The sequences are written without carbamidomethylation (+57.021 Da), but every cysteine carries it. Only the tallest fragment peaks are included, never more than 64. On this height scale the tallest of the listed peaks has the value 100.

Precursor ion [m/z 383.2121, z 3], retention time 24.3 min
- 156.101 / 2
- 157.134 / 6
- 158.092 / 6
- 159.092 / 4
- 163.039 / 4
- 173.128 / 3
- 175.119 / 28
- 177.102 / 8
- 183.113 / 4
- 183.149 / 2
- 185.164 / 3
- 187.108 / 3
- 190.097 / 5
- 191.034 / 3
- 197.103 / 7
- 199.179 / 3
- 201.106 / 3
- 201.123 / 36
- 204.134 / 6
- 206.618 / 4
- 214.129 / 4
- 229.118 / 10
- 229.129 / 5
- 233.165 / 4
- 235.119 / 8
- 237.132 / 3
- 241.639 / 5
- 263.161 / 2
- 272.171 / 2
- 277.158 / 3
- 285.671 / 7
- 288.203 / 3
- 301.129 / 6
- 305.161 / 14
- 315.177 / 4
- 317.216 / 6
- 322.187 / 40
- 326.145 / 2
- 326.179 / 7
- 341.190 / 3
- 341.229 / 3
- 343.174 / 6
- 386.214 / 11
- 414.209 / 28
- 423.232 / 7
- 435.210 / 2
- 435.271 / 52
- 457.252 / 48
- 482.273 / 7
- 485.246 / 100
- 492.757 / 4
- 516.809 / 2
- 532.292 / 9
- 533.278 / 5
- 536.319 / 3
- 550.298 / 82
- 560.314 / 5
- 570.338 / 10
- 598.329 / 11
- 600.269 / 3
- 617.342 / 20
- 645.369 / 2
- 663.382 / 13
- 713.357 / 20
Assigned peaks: y1-17 = 158.092, y1 = 175.119, b2-17 = 197.103, int LD-28 = 201.123, b2 = 214.129, int LD = 229.118, y2-17 = 305.161, a3 = 315.177, y2 = 322.187, b3-17 = 326.145, b3 = 343.174, a4 = 386.214, b4 = 414.209, y3 = 435.271, a5 = 457.252, b5 = 485.246, y4-18 = 532.292, y4 = 550.298, a6 = 570.338, b6 = 598.329, y5-18 = 645.369, y5 = 663.382, b7 = 713.357
Putative peptide: GREAALDLFR, tentative; or GREAALDIFR, tentative
The sequence fits with Ile and with Leu.
Observed mass: 1146.614 Da

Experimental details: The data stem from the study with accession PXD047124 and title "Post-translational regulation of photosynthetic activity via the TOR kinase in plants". The biological material was derived from Nicotiana benthamiana. Recorded for this sample: material: leaf; treatment: vehicle (DMSO). Digest: trypsin. Which instrument and fragmentation? Q Exactive and HCD.